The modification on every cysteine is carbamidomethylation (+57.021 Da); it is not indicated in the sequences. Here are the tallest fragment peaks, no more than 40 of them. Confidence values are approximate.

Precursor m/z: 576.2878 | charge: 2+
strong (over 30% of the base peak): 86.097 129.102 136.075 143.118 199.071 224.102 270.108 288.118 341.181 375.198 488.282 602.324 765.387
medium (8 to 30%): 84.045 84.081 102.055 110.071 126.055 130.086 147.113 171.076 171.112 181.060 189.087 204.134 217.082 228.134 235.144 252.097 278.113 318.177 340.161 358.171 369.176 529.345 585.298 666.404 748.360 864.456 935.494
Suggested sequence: ESAVYNLGNGK
Estimated confidence: secure
Other contenders: none
Mods: none
Elemental formula: C49H78N14O18
Matched intensity: 81%
Bonds covered: 9 of 10
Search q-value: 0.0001
From protein: UDP-glucose 4-epimerase (Cthe_0186, A3DBU8)
Species: Acetivibrio thermocellus
Neutral mass: 1150.561 Da
Annotated peaks: y1 at 147.113; y2 at 204.134; y3 at 318.177; y4 at 375.198; y5 at 488.282; y6 at 602.324; y7 at 765.387; y8 at 864.456; y9 at 935.494; b2 at 217.082; b3 at 288.118; y1-H2O at 129.102; y1-NH3 at 130.086; y4-NH3 at 358.171; y6-NH3 at 585.298; y7-NH3 at 748.360; b2-H2O at 199.071; b3-H2O at 270.108; b4-H2O at 369.176; a1 at 102.055; a2 at 189.087; internal AV-CO at 143.118; internal AV at 171.112; internal NL at 228.134; internal YN at 278.113; imm E-H2O at 84.045; imm K-NH3 at 84.081; imm L/I at 86.097; imm Y at 136.075

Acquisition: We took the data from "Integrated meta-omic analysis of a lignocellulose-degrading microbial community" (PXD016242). Conditions of this sample: organism: SEM1b microbial consortium (Ruminiclostridium thermocellum, Coprothermobacter proteolyticus, Methanothermobacter thermautotrophicus and others); material: cells from culture; medium: spruce cellulose medium; time: 13 h. Protease for the digest: trypsin. Instrument: Q Exactive (fragmentation by HCD).